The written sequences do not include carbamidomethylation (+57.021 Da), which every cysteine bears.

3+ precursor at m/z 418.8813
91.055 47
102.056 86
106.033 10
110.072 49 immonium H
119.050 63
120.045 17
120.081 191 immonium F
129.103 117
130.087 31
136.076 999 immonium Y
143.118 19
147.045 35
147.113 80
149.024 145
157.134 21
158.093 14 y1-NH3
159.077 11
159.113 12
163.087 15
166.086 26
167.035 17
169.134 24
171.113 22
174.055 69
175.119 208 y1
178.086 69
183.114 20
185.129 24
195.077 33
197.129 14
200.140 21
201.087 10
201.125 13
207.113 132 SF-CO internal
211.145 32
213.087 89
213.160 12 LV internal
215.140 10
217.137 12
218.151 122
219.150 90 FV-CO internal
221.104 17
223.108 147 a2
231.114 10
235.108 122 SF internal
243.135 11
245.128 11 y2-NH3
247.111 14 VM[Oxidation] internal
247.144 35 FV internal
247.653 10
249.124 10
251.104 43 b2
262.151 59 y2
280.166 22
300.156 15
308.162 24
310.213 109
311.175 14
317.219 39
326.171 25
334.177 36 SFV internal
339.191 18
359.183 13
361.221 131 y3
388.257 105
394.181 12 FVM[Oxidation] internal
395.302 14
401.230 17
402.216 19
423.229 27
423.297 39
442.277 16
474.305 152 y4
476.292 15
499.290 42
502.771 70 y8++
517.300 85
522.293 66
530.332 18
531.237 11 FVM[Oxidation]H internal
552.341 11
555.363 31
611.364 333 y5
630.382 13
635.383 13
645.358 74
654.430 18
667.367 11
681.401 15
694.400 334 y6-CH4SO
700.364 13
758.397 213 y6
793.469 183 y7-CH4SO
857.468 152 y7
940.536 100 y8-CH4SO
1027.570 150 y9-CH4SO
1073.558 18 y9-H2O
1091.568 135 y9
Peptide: YSFVM[Oxidation]HLVSR
How sure: firm, 99%
Modified residues: oxidation on M5
Chemical formula: C57H87N15O15S
Monoisotopic mass: 1253.6227 Da
Share of listed intensity explained: 64%

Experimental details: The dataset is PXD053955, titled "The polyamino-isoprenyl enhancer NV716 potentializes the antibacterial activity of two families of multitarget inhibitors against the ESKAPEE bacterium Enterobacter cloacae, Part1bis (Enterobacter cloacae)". Species: Enterobacter cloacae. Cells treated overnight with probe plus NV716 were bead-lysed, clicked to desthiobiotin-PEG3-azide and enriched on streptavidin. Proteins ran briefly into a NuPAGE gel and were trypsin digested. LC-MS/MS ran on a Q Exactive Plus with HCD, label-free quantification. Protease used: trypsin. The peptides were measured on Q Exactive Plus. Charge deconvolution was applied to those fragments whose charge was readable.